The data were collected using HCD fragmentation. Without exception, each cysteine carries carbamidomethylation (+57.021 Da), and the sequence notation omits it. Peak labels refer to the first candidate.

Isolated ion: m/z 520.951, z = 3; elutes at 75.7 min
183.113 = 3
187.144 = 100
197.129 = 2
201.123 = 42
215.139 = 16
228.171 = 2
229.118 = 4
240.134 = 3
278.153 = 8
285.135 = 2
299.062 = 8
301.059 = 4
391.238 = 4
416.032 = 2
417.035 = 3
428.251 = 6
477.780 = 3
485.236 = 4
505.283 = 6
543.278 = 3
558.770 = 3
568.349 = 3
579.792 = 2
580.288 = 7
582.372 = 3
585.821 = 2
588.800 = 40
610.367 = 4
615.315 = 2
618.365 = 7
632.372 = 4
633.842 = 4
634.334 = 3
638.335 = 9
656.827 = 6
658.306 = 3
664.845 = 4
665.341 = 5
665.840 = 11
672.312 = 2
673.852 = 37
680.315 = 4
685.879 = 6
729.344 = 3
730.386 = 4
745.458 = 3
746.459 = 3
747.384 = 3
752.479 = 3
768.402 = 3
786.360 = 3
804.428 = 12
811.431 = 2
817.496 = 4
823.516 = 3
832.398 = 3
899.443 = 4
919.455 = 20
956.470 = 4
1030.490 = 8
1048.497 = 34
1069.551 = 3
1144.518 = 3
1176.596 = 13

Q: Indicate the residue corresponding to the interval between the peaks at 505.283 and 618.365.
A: Subtraction gives 113.082, which matches the residue mass of leucine or isoleucine (L/I) (113.084).

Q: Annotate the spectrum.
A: y2 +MK 278.153, y3 +L 391.238, y4 +N 505.283, y5 +L 618.365, y7 +GE 804.428, y8 +D 919.455, y9 +E 1048.497, y10 +K 1176.596, y10++ 588.800, y11++ +V 638.335, y12++ +A 673.852, b2 +TI 215.139, y9-H2O 1030.490, y10-H2O++ 579.792, y10-NH3++ 580.288, y12-H2O++ 664.845, y12-NH3++ 665.341, b2-H2O 197.129, a2 187.144, VK internal 228.171, AVKE internal 428.251

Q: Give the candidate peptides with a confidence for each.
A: TIAVKEDGELNLMK (99%)

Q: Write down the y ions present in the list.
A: y2, y3, y4, y5, y7, y8, y9, y10, y11 and y12.